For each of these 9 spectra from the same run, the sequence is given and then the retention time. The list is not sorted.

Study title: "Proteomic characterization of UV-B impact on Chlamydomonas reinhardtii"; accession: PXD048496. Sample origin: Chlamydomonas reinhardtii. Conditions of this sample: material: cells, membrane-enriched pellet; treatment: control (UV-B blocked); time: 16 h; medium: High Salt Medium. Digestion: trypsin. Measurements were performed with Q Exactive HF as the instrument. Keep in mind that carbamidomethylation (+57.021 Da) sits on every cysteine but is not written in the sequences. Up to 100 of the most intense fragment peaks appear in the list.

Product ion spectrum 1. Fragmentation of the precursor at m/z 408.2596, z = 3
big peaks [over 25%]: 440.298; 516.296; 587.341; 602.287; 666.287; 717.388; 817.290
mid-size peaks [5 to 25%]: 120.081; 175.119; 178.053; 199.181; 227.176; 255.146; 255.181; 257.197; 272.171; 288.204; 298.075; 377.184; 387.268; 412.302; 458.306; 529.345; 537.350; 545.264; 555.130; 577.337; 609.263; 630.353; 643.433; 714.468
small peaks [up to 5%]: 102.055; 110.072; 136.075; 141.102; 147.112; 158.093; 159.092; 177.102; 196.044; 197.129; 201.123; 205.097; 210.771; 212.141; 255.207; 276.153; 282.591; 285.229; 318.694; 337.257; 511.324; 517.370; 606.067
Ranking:
1) IRGIPVEAVIR | 99%
Peak labels: y5 at 587.341, b4 at 440.298, y4 at 458.306, y1 at 175.119, a4 at 412.302, b5 at 537.350, y2 at 288.204, y3 at 387.268, b4-17^2 at 212.141, y1-17 at 158.093, imm. E at 102.055
Recorded at 32.6 min

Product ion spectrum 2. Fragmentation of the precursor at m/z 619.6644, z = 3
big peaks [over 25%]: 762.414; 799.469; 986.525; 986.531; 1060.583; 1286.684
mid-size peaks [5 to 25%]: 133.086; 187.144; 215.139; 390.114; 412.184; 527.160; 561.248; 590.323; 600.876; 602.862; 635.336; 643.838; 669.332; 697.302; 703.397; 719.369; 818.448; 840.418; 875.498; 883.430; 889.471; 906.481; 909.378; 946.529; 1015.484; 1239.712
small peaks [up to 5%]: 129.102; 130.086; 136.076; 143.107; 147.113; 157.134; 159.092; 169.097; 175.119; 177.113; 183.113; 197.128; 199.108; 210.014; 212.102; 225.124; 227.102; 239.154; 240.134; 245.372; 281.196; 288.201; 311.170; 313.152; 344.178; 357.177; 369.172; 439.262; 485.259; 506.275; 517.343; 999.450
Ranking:
1) TLEINPENAIMNELKK | 99%
Peak labels: y11 at 1286.684, y9 at 1060.583, y6 at 762.414, a2 at 187.144, y7 at 875.498, y11^2 at 643.838, y8 at 946.529, b2 at 215.139, int PENA at 412.184, y11-17^2 at 635.336, int EIN at 357.177, y4 at 517.343, y1-18 at 129.102, y1 at 147.113, b4-18 at 439.262, b3 at 344.178, b2-18 at 197.128, y1-17 at 130.086
Recorded at 66.1 min

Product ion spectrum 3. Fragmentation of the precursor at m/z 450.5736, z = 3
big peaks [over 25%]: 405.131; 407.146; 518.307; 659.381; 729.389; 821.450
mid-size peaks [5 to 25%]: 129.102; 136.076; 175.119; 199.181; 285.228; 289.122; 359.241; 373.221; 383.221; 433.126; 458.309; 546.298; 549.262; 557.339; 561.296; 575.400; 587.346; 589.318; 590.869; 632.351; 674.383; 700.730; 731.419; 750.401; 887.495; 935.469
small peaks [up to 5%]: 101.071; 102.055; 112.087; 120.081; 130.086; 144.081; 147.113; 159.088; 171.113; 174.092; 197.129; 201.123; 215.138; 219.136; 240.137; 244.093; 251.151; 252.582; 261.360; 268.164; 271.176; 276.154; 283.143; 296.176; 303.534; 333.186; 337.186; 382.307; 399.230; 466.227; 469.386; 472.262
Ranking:
1) TIADQAYEVALR | 99%
Peak labels: y7 at 821.450, y5 at 587.346, y6 at 750.401, y4 at 458.309, imm. Y at 136.076, y1 at 175.119, y3 at 359.241, b2 at 215.138, y2-17 at 271.176, b2-18 at 197.129, b3-18 at 268.164, imm. E at 102.055, imm. Q at 101.071, imm. R-17 at 112.087
Recorded at 39.5 min

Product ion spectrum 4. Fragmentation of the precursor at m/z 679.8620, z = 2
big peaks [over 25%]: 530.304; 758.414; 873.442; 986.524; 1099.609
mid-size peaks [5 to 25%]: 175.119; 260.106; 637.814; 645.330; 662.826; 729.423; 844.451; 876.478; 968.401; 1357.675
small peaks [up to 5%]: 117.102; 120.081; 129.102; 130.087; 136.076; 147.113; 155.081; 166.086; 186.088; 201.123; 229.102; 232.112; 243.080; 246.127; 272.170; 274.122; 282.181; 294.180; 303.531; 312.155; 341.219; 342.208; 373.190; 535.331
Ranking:
1) VCILDIDVQGAR | 90%
Peak labels: y9 at 986.524, y10 at 1099.609, y8 at 873.442, y5 at 530.304, y7 at 758.414, b2 at 260.106, y6 at 645.330, y1 at 175.119, b3 at 373.190, int CI-28 at 246.127, a2 at 232.112, int CI at 274.122, int QG at 186.088
Recorded at 53.0 min

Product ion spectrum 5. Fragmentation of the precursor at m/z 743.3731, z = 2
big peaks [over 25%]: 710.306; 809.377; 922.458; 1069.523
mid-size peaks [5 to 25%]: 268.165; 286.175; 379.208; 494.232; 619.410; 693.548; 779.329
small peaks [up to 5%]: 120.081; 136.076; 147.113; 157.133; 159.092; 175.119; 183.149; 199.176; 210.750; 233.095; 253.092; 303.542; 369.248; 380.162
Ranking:
1) ALTMFLVTDDGFR | 99%
Peak labels: y8 at 922.458, y9 at 1069.523, y7 at 809.377, y6 at 710.306, y3 at 379.208, y4 at 494.232, b3-18 at 268.165, b3 at 286.175, int TMF at 380.162, a2 at 157.133, imm. F at 120.081, y1 at 175.119, int TM at 233.095
Recorded at 81.0 min

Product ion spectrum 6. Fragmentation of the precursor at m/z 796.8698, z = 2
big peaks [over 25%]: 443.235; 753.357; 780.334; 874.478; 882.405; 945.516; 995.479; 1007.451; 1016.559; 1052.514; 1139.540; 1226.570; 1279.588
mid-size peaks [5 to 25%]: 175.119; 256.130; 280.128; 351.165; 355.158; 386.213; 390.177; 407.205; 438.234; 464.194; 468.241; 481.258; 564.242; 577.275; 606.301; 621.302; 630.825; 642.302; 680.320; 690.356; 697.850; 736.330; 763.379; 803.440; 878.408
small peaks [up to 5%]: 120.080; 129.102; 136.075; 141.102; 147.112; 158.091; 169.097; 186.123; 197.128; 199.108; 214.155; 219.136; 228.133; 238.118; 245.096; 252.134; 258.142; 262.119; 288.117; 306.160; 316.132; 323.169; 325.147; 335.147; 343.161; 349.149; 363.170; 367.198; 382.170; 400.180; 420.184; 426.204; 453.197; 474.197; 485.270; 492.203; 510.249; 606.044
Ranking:
1) GCDPM(ox)AAALLIECR | 90%
Peak labels: y9 at 1016.559, y8 at 945.516, y7 at 874.478, y5 at 690.356, y6 at 803.440, y4 at 577.275, y11^2 at 630.825, y1 at 175.119, y3 at 464.194, y2 at 335.147, y1-17 at 158.091
Likely co-fragmented peptide: QAPASSGIEFYGPNR, charge 2, m/z 797.38; its peaks: y3 at 386.213, y4 at 443.235, y5 at 606.301, y7 at 882.405, y9 at 1052.514, y10 at 1139.540, y11 at 1226.570
Recorded at 44.0 min

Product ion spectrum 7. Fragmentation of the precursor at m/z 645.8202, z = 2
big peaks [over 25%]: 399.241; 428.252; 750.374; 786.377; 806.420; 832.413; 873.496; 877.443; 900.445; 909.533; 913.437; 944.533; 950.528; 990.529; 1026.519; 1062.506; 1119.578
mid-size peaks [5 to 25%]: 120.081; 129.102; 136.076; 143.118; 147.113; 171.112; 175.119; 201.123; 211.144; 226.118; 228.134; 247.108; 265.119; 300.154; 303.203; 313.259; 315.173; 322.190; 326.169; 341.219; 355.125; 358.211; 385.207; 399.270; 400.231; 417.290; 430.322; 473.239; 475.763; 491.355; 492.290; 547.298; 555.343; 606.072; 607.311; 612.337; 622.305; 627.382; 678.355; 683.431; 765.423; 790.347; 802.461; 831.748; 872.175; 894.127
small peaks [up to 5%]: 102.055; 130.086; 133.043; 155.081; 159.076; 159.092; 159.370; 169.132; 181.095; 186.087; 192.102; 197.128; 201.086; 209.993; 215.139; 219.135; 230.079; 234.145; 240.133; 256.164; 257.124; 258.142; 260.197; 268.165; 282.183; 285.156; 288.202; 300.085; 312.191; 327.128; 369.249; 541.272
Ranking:
1) YTLYEEAVFR | 98%
Peak labels: y7 at 913.437, y8 at 1026.519, y6 at 750.374, y4 at 492.290, y1 at 175.119, imm. F at 120.081, imm. Y at 136.076, b2 at 265.119, b2-18 at 247.108, y2 at 322.190, b4 at 541.272, imm. E at 102.055
Likely co-fragmented peptide: ALAECAGDAEAAAEWLRK, charge 3, m/z 644.65; its peaks: y1 at 147.113, b3 at 256.164, b4 at 385.207, y7 at 873.496, y8 at 944.533
Recorded at 49.7 min

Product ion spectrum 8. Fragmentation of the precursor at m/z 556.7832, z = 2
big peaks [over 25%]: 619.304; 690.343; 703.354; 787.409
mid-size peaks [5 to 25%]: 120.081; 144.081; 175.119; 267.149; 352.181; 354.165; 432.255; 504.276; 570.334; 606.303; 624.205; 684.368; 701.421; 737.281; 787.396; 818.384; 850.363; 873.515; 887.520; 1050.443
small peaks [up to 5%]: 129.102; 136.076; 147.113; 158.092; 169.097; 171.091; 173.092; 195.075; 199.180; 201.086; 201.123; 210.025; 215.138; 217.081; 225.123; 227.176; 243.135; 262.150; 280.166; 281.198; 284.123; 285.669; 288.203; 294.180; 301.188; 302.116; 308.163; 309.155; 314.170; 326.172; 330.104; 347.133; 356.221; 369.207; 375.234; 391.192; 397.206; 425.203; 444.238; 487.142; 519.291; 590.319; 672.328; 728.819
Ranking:
1) (pyro)-QTLPADLESR | 99%
Peak labels: y6 at 690.343, y5 at 619.304, y4 at 504.276, y7 at 787.396, y1 at 175.119, y2 at 262.150, y6-18 at 672.328, int PAD at 284.123, y3 at 391.192, int LPAD at 397.206, b3-18 at 308.163, b3 at 326.172, y1-17 at 158.092, b2-18 at 195.075
Recorded at 34.2 min

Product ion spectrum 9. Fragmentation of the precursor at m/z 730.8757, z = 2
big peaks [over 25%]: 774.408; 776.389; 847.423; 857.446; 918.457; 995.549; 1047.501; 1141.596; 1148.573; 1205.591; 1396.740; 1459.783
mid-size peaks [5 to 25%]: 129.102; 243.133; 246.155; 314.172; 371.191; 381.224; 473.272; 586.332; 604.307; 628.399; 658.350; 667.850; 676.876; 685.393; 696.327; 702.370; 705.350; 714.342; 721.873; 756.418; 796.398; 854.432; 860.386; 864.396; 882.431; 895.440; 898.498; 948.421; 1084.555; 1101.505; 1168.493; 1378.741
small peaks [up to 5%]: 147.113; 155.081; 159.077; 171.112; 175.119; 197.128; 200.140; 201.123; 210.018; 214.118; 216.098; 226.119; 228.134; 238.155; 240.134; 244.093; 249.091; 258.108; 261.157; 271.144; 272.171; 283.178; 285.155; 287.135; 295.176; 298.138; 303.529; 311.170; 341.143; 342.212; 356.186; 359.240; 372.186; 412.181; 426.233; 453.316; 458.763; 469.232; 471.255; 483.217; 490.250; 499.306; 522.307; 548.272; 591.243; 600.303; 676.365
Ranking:
1) AALGTEAAATATADAR | 90%
Peak labels: y13 at 1205.591, y10 at 918.457, y9 at 847.423, y8 at 776.389, y11 at 1047.501, y12 at 1148.573, b10 at 857.446, y7 at 705.350, y6 at 604.307, y2 at 246.155, prec-18^2 at 721.873, y1 at 175.119, b3-18 at 238.155, int ADA at 258.108, b4-18 at 295.176, int AAA at 214.118
Recorded at 15.8 min